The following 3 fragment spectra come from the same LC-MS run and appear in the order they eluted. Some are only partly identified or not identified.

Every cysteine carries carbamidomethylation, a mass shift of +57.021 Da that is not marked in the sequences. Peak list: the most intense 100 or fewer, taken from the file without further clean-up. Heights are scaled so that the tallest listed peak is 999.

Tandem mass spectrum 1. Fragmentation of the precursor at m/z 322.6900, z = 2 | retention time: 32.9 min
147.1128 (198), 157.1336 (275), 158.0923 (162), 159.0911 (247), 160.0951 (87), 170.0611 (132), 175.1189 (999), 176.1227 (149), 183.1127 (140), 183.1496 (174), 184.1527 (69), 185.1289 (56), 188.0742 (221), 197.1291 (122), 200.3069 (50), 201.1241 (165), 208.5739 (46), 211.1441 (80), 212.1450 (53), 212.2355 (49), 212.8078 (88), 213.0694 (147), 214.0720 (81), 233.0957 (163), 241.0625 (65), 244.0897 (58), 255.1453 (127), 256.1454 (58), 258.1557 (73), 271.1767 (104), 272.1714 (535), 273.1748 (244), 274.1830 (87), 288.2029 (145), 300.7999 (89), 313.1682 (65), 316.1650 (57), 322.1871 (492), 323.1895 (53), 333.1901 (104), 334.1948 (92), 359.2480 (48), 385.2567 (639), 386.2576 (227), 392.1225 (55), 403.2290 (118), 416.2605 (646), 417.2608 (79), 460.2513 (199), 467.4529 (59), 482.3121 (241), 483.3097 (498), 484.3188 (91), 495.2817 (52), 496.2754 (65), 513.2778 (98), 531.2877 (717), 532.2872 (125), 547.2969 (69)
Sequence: AIGNAAK - 0.25
Fragment matches:
147.1128	y1
403.2290	y4
460.2513	y5
185.1289	b2
201.1241	y2-NH3
271.1767	y3-H2O
157.1336	a2

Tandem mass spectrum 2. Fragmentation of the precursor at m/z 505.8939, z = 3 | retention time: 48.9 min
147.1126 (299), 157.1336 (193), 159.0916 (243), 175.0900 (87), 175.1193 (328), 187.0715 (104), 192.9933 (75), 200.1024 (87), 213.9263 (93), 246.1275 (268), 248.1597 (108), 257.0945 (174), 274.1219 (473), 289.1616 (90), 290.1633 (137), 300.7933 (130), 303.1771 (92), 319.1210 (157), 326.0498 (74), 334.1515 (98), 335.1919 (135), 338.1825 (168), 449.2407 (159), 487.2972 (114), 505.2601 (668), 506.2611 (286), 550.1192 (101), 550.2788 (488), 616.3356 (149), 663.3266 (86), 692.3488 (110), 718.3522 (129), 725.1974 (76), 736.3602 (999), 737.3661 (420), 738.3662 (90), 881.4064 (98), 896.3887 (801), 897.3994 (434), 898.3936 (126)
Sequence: not identified

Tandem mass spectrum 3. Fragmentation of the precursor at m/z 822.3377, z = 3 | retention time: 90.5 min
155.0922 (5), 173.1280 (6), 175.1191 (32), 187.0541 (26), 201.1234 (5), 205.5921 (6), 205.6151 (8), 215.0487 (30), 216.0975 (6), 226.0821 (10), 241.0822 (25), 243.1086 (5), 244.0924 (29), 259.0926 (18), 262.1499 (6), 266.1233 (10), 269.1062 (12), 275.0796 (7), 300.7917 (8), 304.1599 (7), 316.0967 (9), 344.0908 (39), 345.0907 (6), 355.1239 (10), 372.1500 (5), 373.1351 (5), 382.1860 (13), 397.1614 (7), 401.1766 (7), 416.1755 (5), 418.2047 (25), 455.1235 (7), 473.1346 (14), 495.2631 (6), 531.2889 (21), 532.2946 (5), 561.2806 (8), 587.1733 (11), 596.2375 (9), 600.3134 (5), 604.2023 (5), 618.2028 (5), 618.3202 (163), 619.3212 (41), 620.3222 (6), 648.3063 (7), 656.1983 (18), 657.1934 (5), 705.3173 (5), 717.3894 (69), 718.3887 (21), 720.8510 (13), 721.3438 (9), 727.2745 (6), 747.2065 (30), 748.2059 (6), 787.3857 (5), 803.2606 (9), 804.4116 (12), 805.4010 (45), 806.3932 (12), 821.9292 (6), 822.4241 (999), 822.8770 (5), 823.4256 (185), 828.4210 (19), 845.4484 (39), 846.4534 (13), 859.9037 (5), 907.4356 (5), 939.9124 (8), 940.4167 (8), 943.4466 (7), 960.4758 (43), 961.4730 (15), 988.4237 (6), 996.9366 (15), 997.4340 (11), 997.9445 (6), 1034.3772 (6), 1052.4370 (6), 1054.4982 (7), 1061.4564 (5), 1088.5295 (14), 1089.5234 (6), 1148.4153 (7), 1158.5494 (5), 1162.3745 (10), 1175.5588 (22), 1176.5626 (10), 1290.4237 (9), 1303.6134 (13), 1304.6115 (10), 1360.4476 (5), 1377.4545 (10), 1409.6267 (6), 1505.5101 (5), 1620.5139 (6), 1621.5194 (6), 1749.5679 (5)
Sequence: no confident match

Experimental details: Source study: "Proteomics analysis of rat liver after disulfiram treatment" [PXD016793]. The biological source of the sample is Rattus norvegicus. Recorded for this sample: strain: Sprague-Dawley; material: liver; treatment: disulfiram; dose: 100 mg/kg body weight; medium: standard diet; time: 12 weeks. Protein digestion was performed with trypsin. Spectra were recorded on Q Exactive using HCD fragmentation.